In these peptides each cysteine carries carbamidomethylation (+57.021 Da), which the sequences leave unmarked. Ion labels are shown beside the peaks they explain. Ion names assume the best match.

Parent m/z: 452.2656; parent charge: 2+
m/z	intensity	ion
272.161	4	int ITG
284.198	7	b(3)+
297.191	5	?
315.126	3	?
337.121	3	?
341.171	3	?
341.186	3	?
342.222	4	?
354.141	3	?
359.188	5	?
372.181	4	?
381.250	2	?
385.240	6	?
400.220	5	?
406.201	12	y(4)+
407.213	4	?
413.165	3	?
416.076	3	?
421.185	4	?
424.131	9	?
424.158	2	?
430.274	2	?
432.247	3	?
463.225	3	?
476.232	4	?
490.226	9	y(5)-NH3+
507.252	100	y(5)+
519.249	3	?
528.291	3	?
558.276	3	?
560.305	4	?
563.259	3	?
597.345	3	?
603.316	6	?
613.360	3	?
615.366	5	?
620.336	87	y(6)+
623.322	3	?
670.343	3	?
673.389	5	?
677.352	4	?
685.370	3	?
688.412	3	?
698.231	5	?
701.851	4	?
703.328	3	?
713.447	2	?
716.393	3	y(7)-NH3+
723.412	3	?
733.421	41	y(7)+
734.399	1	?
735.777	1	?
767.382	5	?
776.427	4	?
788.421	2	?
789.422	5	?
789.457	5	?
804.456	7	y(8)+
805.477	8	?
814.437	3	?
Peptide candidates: {"VAIITGSSR": 0.99}
Precursor mass error: -2.1 ppm
Explained intensity: 59%
Cleavages seen: 5 of 8
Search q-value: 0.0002
From protein: D-xylose 1-dehydrogenase (CCNA_03172, A0A0H3CCJ8)
Residues: 10-18
Organism: Caulobacter vibrioides
Order not fixed by the main ion series: G6-R9

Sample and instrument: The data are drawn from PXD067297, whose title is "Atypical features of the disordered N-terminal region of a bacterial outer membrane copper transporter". Species sampled: Caulobacter vibrioides NA1000. Sample details: strain: NA1000; medium: PYE. Peptides were generated by digestion with trypsin. Measured on timsTOF Pro.